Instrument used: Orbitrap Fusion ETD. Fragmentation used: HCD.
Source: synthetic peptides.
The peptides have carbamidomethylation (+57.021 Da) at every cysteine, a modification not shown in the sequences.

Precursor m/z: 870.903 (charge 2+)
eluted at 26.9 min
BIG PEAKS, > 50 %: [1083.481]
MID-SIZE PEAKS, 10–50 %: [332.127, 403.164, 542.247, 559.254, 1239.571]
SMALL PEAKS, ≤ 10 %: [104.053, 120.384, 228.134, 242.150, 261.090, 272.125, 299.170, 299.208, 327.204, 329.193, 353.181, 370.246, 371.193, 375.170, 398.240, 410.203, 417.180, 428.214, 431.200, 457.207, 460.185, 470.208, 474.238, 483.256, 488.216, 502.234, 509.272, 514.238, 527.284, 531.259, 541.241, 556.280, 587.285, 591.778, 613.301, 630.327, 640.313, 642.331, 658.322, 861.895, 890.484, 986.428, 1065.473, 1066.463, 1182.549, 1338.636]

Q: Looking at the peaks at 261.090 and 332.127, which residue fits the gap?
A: Difference 71.037, in line with alanine (A) (residue mass 71.037).

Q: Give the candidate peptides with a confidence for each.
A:
  MEAAVGVPDGGDQGGAGPR (confidence 99%)

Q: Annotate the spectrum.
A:
104.053: imm. M
228.134: int. AVG
242.150: int. AAV
261.090: b2
272.125: int. EAA
299.170: int. AAVG
327.204: int. AVGV
329.193: y3
332.127: b3
371.193: int. EAAV
375.170: a4
403.164: b4
474.238: a5
502.234: b5
531.259: a6
541.241: b6-H2O
542.247: y12^2
559.254: b6
591.778: y13^2
630.327: a7
640.313: b7-H2O
642.331: y7
658.322: b7
861.895: parent-H2O^2
986.428: y11
1065.473: y12-H2O
1066.463: y12-NH3
1083.481: y12
1182.549: y13
1239.571: y14
1338.636: y15

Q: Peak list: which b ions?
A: b2, b3, b4, b5, b6 and b7.

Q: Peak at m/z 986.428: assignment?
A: The identity of the m/z 986.428 peak is y11: the last 11 residues (DGGDQGGAGPR), charge 1+.

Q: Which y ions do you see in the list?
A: y3, y7, y11, y12, y13, y14 and y15.